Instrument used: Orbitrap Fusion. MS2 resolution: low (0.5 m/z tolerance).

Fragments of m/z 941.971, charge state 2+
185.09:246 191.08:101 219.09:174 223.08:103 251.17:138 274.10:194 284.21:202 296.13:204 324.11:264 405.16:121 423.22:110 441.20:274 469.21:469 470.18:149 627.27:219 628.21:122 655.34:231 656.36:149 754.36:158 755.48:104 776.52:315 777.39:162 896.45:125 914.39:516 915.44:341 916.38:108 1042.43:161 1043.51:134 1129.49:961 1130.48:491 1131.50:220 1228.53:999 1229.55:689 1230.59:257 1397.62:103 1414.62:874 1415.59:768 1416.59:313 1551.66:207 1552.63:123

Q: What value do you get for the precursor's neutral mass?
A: Neutral mass: 1881.927 Da; formula: (m/z − 1.00728) × 2.

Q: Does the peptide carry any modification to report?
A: Yes, modified as follows: carbamidomethylation on C12 and a heavy SILAC label on R15.

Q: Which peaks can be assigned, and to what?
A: [(1228.53, "y10"), (1129.49, "y9"), (1414.62, "y11"), (1415.59, "y11 iso1"), (1229.55, "y10 iso1"), (914.39, "y7"), (1130.48, "y9 iso1"), (469.21, "b4"), (915.44, "y7 iso1"), (776.52, "y12^2"), (441.20, "a4"), (185.09, "y1"), (655.34, "b5"), (627.27, "a5"), (1551.66, "y12"), (284.21, "y2"), (219.09, "b2"), (1042.43, "y8"), (754.36, "b6"), (470.18, "b4 iso1"), (1043.51, "y8 iso1"), (896.45, "y7-H2O"), (1552.63, "y12 iso1"), (1397.62, "y11-NH3"), (191.08, "a2")]

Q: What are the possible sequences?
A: AFIHWVSQPLMC(cam)EVR(+10)
Assignment confidence: 0.99
Other contenders: none in contention

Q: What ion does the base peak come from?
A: The peak at m/z 1228.53 comes from y10, that is, the last 10 residues (VSQPLMCEVR), charge 1+.

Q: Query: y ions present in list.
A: y1, y2, y7, y8, y9, y10, y11 and y12.

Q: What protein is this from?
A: Glutamine--tRNA ligase (QARS1, P47897), residues 676 to 690.

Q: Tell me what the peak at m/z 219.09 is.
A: Assignment for m/z 219.09: b2, i.e. the first 2 residues (AF), charge 1+.